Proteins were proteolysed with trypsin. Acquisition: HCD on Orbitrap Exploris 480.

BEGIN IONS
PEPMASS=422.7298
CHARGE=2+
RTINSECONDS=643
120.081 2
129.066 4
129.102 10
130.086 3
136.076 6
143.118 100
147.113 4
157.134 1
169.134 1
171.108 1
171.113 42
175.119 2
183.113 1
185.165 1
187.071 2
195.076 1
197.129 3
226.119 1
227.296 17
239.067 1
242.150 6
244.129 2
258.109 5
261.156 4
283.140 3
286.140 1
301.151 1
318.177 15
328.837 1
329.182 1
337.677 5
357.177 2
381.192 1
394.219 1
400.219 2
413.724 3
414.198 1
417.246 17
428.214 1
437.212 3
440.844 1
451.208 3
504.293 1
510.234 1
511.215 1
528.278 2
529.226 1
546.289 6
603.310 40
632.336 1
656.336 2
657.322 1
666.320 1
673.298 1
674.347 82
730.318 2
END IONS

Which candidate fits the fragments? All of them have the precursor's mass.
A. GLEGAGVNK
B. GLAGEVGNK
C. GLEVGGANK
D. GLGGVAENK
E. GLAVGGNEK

B.

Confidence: 99%
Peak assignments: a2 143.118 | y7 674.347 | b2 171.113 | y6 603.310 | y4 417.246 | y3 318.177 | y1-H2O 129.102 | y5 546.289 | b3 242.150 | int AGE 258.109 | y7++ 337.677 | y2 261.156 | int AG 129.066 | y1 147.113 | parent-H2O++ 413.724 | y1-NH3 130.086 | y5-H2O 528.278 | int GE 187.071 | y7-H2O 656.336 | y2-NH3 244.129 | y4-NH3 400.219 | int AGEV 357.177 | y7-NH3 657.322 | int GEV 286.140 | y3-NH3 301.151 | y8++ 394.219 | b5 428.214